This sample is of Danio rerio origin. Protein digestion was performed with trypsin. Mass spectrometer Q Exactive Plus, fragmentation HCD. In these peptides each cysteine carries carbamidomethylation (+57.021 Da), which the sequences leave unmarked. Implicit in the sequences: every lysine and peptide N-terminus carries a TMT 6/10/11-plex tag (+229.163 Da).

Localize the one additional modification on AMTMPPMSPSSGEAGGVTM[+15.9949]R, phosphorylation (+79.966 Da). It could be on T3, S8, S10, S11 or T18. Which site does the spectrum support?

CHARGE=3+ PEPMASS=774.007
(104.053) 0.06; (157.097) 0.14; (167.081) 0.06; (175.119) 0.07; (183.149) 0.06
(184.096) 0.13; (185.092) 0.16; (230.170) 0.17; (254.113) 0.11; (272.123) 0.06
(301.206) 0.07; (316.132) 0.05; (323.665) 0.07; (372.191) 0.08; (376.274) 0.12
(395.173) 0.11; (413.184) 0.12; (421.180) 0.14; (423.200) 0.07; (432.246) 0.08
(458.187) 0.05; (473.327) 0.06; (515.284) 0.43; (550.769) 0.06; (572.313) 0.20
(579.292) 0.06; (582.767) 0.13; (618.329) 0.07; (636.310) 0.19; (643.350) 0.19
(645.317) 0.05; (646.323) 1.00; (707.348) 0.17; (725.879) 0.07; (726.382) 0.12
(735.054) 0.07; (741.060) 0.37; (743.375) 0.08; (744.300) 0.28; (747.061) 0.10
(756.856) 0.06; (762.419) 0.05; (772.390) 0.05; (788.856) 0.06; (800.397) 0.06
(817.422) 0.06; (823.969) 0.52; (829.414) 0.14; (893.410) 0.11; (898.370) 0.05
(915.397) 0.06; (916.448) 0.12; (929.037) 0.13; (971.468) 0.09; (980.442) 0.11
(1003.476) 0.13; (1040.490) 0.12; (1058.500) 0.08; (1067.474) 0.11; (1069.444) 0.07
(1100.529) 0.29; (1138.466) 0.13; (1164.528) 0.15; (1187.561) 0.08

T3 fits b4 at 744.300, y16++ at 788.856 and b7 at 1069.444; the alternative, S8, fails to. There is a fit between y12++ at 582.767, b4 at 744.300 and y12 at 1164.528 and T3, and none between y12++ at 582.767, b4 at 744.300 and y12 at 1164.528 and S10. The signal assigned to y12++ at 582.767, b4 at 744.300 and y12 at 1164.528 is compatible with T3 and not with S11. Site = T3; peptide = AMT[+79.9663]MPPMSPSSGEAGGVTM[+15.9949]R.

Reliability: 99%
Peak labels: 104.05 -> imm(M) | 157.10 -> internal GV | 167.08 -> internal SP-H2O | 175.12 -> y1 | 185.09 -> internal SP | 230.17 -> cleaved tag | 254.11 -> internal SPS-H2O | 272.12 -> internal SPS | 301.21 -> b1 | 316.13 -> internal PMS | 413.18 -> internal PPMS | 423.20 -> y3 | 432.25 -> b2 | 458.19 -> internal PSSGE | 515.28 -> b3-H3PO4 | 550.77 -> y12-CH4SO++ | 572.31 -> y6-CH4SO | 579.29 -> y5 | 582.77 -> y12++ | 636.31 -> y6 | 643.35 -> y7-CH4SO | 646.32 -> b4-H3PO4 | 707.35 -> y7 | 743.38 -> b5-H3PO4 | 744.30 -> b4 | 756.86 -> y16-CH4SO++ | 772.39 -> y8-CH4SO | 788.86 -> y16++ | 829.41 -> y9-CH4SO | 893.41 -> y9 | 916.45 -> y10-CH4SO | 971.47 -> b7-H3PO4 | 980.44 -> y10 | 1003.48 -> y11-CH4SO | 1058.50 -> b8-H3PO4 | 1067.47 -> y11 | 1069.44 -> b7 | 1100.53 -> y12-CH4SO | 1138.47 -> b8-H2O | 1164.53 -> y12 | 1187.56 -> y13-CH4SO